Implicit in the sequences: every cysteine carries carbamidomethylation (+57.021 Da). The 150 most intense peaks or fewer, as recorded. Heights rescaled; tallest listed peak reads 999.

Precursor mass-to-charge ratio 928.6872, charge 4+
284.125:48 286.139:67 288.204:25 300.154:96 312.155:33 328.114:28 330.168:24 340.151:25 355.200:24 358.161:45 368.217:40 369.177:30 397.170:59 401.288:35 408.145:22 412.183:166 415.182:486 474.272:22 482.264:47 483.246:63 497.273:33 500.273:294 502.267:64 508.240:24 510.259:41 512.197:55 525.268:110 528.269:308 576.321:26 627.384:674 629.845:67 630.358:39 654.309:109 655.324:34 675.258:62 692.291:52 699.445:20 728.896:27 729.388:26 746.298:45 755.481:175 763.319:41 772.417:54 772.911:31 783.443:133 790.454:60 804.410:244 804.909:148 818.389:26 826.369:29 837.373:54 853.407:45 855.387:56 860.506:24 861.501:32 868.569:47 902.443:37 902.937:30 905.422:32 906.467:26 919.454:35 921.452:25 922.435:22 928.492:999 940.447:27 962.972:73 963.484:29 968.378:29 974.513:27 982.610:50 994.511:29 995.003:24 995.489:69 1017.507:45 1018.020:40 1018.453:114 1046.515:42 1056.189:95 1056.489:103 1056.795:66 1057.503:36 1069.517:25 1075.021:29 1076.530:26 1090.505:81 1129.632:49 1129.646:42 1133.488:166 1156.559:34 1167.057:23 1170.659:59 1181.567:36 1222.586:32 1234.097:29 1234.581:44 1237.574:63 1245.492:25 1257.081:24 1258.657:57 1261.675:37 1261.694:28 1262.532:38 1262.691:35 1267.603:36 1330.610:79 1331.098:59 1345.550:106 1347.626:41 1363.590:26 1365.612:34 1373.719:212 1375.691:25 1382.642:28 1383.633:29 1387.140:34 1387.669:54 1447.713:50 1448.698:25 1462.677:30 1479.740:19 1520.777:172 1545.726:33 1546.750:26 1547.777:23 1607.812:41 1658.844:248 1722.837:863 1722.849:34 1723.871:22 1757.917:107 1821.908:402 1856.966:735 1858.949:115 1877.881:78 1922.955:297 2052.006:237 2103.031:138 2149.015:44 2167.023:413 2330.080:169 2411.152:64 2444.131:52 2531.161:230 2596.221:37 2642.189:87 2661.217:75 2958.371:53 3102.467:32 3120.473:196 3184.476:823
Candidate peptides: {"GLEDIPEGQIESNYDETVDSFDEM(ox)NLKPELLR": "99%"}
PTMs: oxidation on M24 | Calculated monoisotopic mass: 3710.7145 Da | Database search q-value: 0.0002 | Species: Sordaria macrospora | Measured neutral mass: 3710.720 Da
Marked peaks: int(PEG) (284.125), y2 (288.204), b3 (300.154), int(IES-H2O) (312.155), int(IES) (330.168), int(LED-H2O) (340.151), int(KPE) (355.200), int(LED) (358.161), b4-H2O (397.170), y3 (401.288), int(PEGQ) (412.183), b4 (415.182), a5 (500.273), b5-H2O (510.259), int(PEGQI) (525.268), b5 (528.269), y5 (627.384), y10^2 (629.845), int(PEGQIE) (654.309), y6 (755.481), y13^2 (804.410), y13^2 M+1 (804.909), y14-NH3^2 (853.407), y7 (868.569), y15-H2O^2 (902.443), y15-H2O^2 M+1 (902.937), y8 (982.610), y17-H2O^2 (1017.507), y18-H2O^2 (1075.021), y9 (1129.646), y19-H2O^2 (1156.559), b11 (1181.567), y20^2 (1222.586), y21-H2O^2 (1257.081), y22^2 (1330.610), b13-NH3 (1365.612), y11 (1373.719), b13 (1382.642), y23^2 (1387.140), y12 (1520.777), b14 (1545.726), y13 (1607.812), y14-CH4SO (1658.844), y14 (1722.837), y15-CH4SO (1757.917), y15 (1821.908), y16-CH4SO (1858.949), y16 (1922.955), y17 (2052.006), y18-CH4SO (2103.031), y18-H2O (2149.015), y18 (2167.023), y19 (2330.080), y20 (2444.131), y21 (2531.161), y22-CH4SO (2596.221), y22-H2O (2642.189), y25 (2958.371), y27-CH4SO (3120.473), y27 (3184.476)

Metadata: In terms of species, the sample is from Sordaria macrospora. Proteins were cut into peptides with trypsin. Instrument | Q Exactive HF. These are deconvoluted peaks, so an ion of higher charge, the precursor included, can appear at its 1+ m/z.